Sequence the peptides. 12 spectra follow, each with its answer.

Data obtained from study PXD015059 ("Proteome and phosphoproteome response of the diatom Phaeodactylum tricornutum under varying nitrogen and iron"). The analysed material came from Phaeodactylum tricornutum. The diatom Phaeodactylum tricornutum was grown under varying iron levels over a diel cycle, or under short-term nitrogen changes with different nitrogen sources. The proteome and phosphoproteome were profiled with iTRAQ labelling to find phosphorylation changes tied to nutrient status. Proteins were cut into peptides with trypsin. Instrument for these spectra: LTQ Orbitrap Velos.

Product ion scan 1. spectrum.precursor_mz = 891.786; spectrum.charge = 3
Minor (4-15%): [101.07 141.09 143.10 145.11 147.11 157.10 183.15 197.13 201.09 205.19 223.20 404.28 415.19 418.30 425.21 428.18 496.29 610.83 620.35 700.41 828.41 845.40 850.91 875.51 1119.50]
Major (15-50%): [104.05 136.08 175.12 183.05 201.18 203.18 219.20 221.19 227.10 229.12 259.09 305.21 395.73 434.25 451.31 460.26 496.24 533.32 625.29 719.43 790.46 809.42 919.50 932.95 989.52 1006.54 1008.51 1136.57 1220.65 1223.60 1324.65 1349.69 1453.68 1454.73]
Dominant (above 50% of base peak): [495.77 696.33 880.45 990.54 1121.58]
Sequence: [iTRAQ8plex]-EVSVAEAMVETSQQAIAEASYR
Reliability: firm, 99%
Monoisotopic mass: 2672.3270 Da
Explained peaks: 175.12: y1, 425.21: y3, 625.29: y5, 696.33: y6, 809.42: y7, 880.45: y8, 1008.51: y9, 1136.57: y10, 1223.60: y11, 1324.65: y12, 1453.68: y13, 434.25: b1, 533.32: b2, 620.35: b3, 719.43: b4, 790.46: b5, 919.50: b6, 990.54: b7, 1121.58: b8, 1220.65: b9, 1349.69: b10, 496.24: y9-NH3++, 201.09: int AE, 229.12: int VE, 415.19: int SQQA, 101.07: immonium Q, 104.05: immonium M, 136.08: immonium Y, 305.21: cleaved tag

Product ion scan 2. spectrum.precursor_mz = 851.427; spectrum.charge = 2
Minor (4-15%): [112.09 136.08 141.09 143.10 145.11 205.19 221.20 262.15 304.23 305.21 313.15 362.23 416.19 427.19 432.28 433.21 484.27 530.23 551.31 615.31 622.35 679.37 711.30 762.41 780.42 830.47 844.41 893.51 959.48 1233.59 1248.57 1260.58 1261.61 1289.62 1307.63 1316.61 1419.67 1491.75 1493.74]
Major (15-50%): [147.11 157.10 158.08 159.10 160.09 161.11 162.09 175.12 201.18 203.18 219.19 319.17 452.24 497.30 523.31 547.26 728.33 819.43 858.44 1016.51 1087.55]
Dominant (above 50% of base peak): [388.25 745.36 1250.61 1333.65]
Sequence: [iTRAQ8plex]-M[Oxidation]YAGTLPTNNGSR
Reliability: firm, 99%
Monoisotopic mass: 1700.8459 Da
Explained peaks: 175.12: y1, 262.15: y2, 319.17: y3, 433.21: y4, 547.26: y5, 745.36: y7, 858.44: y8, 959.48: y9, 1016.51: y10, 1087.55: y11, 1250.61: y12, 452.24: b1, 615.31: b2, 844.41: b5, 416.19: y4-NH3, 530.23: y5-NH3, 728.33: y7-NH3, 1233.59: y12-NH3, 551.31: b2-CH4SO, 622.35: b3-CH4SO, 679.37: b4-CH4SO, 780.42: b5-CH4SO, 893.51: b6-CH4SO, 819.43: precursor-CH4SO++, 313.15: int PTN, 427.19: int PTNN, 112.09: immonium R-NH3, 136.08: immonium Y

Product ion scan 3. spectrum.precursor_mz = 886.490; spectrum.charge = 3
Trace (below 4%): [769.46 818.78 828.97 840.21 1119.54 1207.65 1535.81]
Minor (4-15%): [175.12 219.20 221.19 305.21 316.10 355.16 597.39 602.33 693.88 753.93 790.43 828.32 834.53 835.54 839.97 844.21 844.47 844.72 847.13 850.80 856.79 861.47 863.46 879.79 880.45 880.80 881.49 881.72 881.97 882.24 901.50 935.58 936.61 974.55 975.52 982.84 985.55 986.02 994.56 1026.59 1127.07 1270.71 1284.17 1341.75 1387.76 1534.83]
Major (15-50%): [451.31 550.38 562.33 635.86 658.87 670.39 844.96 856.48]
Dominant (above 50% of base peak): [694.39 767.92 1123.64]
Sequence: [iTRAQ8plex]-DRVASPLC[Carbamidomethyl]LAFPGLSVPVEVAR
Reliability: good, 90%
Monoisotopic mass: 2656.4677 Da
Explained peaks: 175.12: y1, 670.39: y6, 769.46: y7, 856.48: y8, 1026.59: y10, 1123.64: y11, 562.33: y11++, 1270.71: y12, 635.86: y12++, 1341.75: y13, 602.33: b8++, 658.87: b9++, 1387.76: b10, 694.39: b10++, 1534.83: b11, 767.92: b11++, 844.96: b13++, 901.50: b14++, 985.55: b16-H2O++

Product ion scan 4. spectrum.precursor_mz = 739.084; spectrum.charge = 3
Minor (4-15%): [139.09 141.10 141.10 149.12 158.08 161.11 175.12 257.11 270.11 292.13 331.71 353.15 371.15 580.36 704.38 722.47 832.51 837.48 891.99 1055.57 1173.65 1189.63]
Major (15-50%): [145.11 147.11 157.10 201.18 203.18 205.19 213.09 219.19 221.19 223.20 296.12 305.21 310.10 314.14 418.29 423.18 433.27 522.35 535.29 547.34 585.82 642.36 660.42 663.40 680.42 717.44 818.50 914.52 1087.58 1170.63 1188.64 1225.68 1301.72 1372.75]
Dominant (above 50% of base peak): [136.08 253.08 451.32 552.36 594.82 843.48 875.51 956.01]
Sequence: [iTRAQ8plex]-LEIGTGPDTLAYQTK[iTRAQ8plex]
Reliability: firm, 99%
Monoisotopic mass: 2214.2357 Da
Explained peaks: 451.32: y1, 552.36: y2, 680.42: y3, 843.48: y4, 914.52: y5, 418.29: b1, 547.34: b2, 660.42: b3, 717.44: b4, 818.50: b5, 875.51: b6, 1087.58: b8, 1188.64: b9, 1301.72: b10, 1372.75: b11, 663.40: y3-NH3, 331.71: y3-H2O++, 1225.68: y8-H2O, 1170.63: b9-H2O, 213.09: int PD, 270.11: int GPD, 292.13: int YQ, 296.12: int PDT-H2O, 314.14: int PDT, 371.15: int TGPD, 136.08: immonium Y, 305.21: cleaved tag

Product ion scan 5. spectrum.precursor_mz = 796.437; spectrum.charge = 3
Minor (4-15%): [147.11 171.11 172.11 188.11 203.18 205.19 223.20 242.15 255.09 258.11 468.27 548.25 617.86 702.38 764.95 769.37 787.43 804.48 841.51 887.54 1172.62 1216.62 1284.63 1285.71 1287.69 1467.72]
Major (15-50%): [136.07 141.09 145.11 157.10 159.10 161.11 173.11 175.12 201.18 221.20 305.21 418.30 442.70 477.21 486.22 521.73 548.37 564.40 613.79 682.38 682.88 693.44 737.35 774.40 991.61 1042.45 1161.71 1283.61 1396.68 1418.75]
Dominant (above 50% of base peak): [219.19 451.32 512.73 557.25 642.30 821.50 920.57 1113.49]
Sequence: [iTRAQ8plex]-GC[Carbamidomethyl]TNM[Oxidation]SAALGLAVQELK[iTRAQ8plex]
Reliability: firm, 99%
Monoisotopic mass: 2386.2810 Da
Explained peaks: 451.32: y1, 564.40: y2, 693.44: y3, 821.50: y4, 920.57: y5, 991.61: y6, 1161.71: y8, 737.35: b4, 1042.45: b7, 1113.49: b8, 1396.68: b11, 1467.72: b12, 804.48: y4-NH3, 242.15: int ALG, 305.21: cleaved tag

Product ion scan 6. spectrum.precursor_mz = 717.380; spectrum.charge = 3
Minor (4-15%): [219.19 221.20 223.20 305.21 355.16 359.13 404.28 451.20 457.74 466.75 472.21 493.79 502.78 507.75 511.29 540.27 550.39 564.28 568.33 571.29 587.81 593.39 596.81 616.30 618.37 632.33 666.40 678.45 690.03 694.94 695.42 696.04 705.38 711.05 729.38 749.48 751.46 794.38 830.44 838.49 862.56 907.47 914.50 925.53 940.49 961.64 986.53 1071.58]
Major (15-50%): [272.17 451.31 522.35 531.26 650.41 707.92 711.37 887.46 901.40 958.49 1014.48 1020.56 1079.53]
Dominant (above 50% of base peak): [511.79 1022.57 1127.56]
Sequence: [iTRAQ8plex]-PIDSNTM[Oxidation]LAGTLQTDPR
Reliability: good, 90%
Monoisotopic mass: 2149.0992 Da
Explained peaks: 272.17: y2, 616.30: y5, 729.38: y6, 830.44: y7, 887.46: y8, 958.49: y9, 1071.58: y10, 1079.53: b7, 940.49: y9-H2O, 914.50: b6-H2O, 696.04: precursor-CH4SO+++, 711.37: precursor-H2O+++

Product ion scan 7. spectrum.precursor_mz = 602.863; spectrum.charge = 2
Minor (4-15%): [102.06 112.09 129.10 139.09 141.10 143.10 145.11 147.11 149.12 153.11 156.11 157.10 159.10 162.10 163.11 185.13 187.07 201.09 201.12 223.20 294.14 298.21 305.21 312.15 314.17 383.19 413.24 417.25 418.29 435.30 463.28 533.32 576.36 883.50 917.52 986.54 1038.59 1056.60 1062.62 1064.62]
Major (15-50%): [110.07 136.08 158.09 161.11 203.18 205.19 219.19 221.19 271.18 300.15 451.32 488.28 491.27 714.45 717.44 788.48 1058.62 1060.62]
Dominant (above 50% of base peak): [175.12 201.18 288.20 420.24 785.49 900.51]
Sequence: [iTRAQ8plex]-DALLAEIR
Reliability: firm, 99%
Monoisotopic mass: 1203.7130 Da
Explained peaks: 175.12: y1, 288.20: y2, 417.25: y3, 488.28: y4, 714.45: y6, 785.49: y7, 420.24: b1, 491.27: b2, 717.44: b4, 788.48: b5, 917.52: b6, 158.09: y1-NH3, 271.18: y2-NH3, 463.28: a2, 576.36: a3, 185.13: int AL, 201.09: int AE, 298.21: int ALL, 314.17: int LAE, 102.06: immonium E, 112.09: immonium R-NH3, 305.21: cleaved tag

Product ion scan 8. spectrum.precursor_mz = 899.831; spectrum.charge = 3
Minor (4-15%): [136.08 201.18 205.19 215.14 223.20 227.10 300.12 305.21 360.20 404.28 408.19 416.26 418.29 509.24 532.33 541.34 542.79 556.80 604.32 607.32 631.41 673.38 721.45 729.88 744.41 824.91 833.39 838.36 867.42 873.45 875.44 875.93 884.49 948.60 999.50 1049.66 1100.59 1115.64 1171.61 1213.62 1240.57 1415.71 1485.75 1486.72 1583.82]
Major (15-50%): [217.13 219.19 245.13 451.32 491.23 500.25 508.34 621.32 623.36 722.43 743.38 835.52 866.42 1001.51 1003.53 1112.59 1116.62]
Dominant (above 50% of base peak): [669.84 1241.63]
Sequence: [iTRAQ8plex]-VHLDDDLEPFYTILVDGK[iTRAQ8plex]
Reliability: firm, 99%
Monoisotopic mass: 2696.4523 Da
Explained peaks: 451.32: y1, 508.34: y2, 623.36: y3, 722.43: y4, 835.52: y5, 948.60: y6, 1049.66: y7, 404.28: b1, 541.34: b2, 884.49: b5, 999.50: b6, 500.25: b6++, 1112.59: b7, 556.80: b7++, 1241.63: b8, 621.32: b8++, 669.84: b9++, 1485.75: b10, 743.38: b10++, 824.91: b11++, 875.44: b12++, 866.42: b12-H2O++, 215.14: int TI, 217.13: int PF-CO, 227.10: int EP, 245.13: int PF, 408.19: int PFY, 509.24: int PFYT, 136.08: immonium Y, 305.21: cleaved tag

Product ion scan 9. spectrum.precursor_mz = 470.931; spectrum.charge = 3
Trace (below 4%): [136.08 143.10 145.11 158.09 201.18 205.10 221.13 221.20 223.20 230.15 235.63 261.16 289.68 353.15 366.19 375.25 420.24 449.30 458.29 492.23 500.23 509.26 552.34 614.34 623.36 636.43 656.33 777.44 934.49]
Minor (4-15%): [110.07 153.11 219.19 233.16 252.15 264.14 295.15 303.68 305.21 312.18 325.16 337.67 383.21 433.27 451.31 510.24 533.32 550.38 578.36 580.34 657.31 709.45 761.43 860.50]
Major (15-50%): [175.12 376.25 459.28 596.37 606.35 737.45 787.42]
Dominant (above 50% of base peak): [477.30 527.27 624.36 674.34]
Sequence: [iTRAQ8plex]-ATFLFGSAHR
Reliability: firm, 99%
Monoisotopic mass: 1409.7722 Da
Explained peaks: 175.12: y1, 312.18: y2, 383.21: y3, 235.63: y4++, 527.27: y5, 264.14: y5++, 674.34: y6, 337.67: y6++, 787.42: y7, 934.49: y8, 376.25: b1, 477.30: b2, 624.36: b3, 737.45: b4, 158.09: y1-NH3, 295.15: y2-NH3, 366.19: y3-NH3, 509.26: y5-H2O, 510.24: y5-NH3, 656.33: y6-H2O, 657.31: y6-NH3, 459.28: b2-H2O, 606.35: b3-H2O, 449.30: a2, 596.37: a3, 709.45: a4, 205.10: int FG, 233.16: int FL-CO, 261.16: int FL, 353.15: int GSAH, 110.07: immonium H

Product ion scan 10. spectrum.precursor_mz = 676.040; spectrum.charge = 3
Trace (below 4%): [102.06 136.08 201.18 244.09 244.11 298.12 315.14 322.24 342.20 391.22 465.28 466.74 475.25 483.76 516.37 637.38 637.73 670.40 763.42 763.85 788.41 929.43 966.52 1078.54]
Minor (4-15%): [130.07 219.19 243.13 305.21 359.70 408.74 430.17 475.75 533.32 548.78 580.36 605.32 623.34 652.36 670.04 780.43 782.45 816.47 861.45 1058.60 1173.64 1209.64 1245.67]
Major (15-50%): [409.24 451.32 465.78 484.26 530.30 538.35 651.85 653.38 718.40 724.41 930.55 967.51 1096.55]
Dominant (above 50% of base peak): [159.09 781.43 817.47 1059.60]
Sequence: [iTRAQ8plex]-DLGQVLEWGADSK[iTRAQ8plex]
Reliability: firm, 99%
Monoisotopic mass: 2025.0992 Da
Explained peaks: 451.32: y1, 538.35: y2, 653.38: y3, 724.41: y4, 781.43: y5, 391.22: y5++, 967.51: y6, 484.26: y6++, 1096.55: y7, 548.78: y7++, 1209.64: y8, 605.32: y8++, 533.32: b2, 718.40: b4, 817.47: b5, 930.55: b6, 1059.60: b7, 1245.67: b8, 763.42: y5-H2O, 475.25: y6-H2O++, 475.75: y6-NH3++, 1078.54: y7-H2O, 670.04: precursor-H2O+++, 243.13: int LE, 244.09: int GAD, 244.11: int WG, 315.14: int WGA, 342.20: int VLE, 430.17: int WGAD, 102.06: immonium E, 159.09: immonium W, 305.21: cleaved tag

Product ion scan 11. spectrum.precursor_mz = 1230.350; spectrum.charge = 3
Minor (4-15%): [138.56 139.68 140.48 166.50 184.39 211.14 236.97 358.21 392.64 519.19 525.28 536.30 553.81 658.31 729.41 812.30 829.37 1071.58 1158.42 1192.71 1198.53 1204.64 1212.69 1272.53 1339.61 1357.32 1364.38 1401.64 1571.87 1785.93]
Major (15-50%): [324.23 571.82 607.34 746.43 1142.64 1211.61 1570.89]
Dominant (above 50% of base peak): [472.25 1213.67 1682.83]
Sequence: [iTRAQ8plex]-LVDNPLDAAPFLPLLLPALQTNAESIADPEAR
Reliability: good, 90%
Monoisotopic mass: 3688.0030 Da
Explained peaks: 472.25: y4, 658.31: y6, 1682.83: y16, 746.43: b4, 1071.58: b7, 1142.64: b8, 1213.67: b9, 1570.89: b12, 729.41: b4-NH3, 211.14: int PL, 324.23: int LPL, 358.21: int PFL

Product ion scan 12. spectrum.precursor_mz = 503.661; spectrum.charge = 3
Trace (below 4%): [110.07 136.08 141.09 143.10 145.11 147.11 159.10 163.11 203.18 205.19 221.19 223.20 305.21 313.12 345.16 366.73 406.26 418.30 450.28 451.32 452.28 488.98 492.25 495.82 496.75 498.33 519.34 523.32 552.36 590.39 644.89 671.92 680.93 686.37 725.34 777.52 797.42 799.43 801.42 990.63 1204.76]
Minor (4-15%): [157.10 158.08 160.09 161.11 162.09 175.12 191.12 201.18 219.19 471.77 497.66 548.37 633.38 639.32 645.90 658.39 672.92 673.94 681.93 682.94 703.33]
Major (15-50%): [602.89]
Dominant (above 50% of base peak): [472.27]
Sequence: [iTRAQ8plex]-TINVAVK[iTRAQ8plex]R
Reliability: good, 90%
Monoisotopic mass: 1507.9660 Da
Explained peaks: 175.12: y1, 777.52: y4, 990.63: y6, 495.82: y6++, 552.36: y7++, 406.26: b1, 519.34: b2, 633.38: b3, 590.39: y2-NH3, 497.66: precursor-H2O+++, 305.21: cleaved tag